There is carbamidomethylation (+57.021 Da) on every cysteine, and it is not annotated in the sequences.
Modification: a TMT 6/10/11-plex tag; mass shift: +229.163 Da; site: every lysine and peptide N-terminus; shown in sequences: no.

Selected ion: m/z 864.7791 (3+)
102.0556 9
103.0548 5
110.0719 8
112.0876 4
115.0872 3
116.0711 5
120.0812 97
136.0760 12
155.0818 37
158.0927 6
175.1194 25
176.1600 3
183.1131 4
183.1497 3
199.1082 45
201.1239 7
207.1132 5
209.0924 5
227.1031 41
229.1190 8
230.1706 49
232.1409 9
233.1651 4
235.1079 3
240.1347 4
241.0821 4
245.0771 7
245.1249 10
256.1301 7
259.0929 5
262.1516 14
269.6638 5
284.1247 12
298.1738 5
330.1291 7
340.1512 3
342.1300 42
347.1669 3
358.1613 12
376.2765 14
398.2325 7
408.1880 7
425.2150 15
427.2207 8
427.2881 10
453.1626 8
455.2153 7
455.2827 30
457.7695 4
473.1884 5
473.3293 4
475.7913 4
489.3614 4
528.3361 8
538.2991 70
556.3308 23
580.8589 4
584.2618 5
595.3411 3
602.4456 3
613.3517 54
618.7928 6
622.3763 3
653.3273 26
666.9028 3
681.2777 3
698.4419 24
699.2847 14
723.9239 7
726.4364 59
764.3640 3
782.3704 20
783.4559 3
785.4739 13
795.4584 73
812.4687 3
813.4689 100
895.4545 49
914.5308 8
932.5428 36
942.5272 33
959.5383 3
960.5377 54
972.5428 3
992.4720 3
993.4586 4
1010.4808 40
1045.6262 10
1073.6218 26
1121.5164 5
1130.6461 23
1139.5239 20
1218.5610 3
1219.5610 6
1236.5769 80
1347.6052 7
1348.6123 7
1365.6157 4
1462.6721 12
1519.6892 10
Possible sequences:
1. PQTGLSFLGPEPEDLEDLYSR - 99%
Mods: only the fixed ones | Molecular formula: C113[13C]4H179N26[15N]O39 | Share of listed intensity explained: 89% | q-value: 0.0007 | Protein: 26S proteasome regulatory subunit 6B (Psmc4, P54775) | Residues: 23-43 | Species: Mus musculus | Order taken from the database: P1-Q2
Peak identities:
102.0556: immonium E
112.0876: immonium R-NH3
120.0812: immonium F
136.0760: immonium Y
155.0818: int. GP
158.0927: y1-NH3+
175.1194: y1+
183.1131: int. LS-H2O
199.1082: int. PE-CO
201.1239: int. LS
207.1132: int. SF-CO
209.0924: int. PE-H2O
227.1031: int. PE
229.1190: int. DL
230.1706: intact tag
235.1079: int. SF
245.0771: int. ED
245.1249: y2-NH3+
262.1516: y2+
284.1247: int. GPE
340.1512: int. EDL-H2O
342.1300: int. PED
358.1613: int. EDL
408.1880: y3-NH3+
425.2150: y3+
427.2881: a2+
455.2153: int. PEDL
455.2827: b2+
473.1884: int. DLED
528.3361: a3+
538.2991: y4+
556.3308: b3+
584.2618: int. PEDLE
595.3411: b4-H2O+
613.3517: b4+
618.7928: y10++
653.3273: y5+
698.4419: a5+
699.2847: int. PEDLED
726.4364: b5+
764.3640: y6-H2O+
782.3704: y6+
785.4739: a6+
795.4584: b6-H2O+
813.4689: b6+
895.4545: y7+
932.5428: a7+
942.5272: b7-H2O+
960.5377: b7+
992.4720: y8-H2O+
993.4586: y8-NH3+
1010.4808: y8+
1045.6262: a8+
1073.6218: b8+
1121.5164: y9-H2O+
1130.6461: b9+
1139.5239: y9+
1218.5610: y10-H2O+
1219.5610: y10-NH3+
1236.5769: y10+
1347.6052: y11-H2O+
1348.6123: y11-H2O+ iso1
1365.6157: y11+
1462.6721: y12+
1519.6892: y13+

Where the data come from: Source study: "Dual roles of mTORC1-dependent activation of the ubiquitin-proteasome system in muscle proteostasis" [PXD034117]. Biological source: Mus musculus. Conditions of this sample: material: skeletal muscle. Digested with trypsin. The experiment used Q Exactive HF as its mass spectrometer.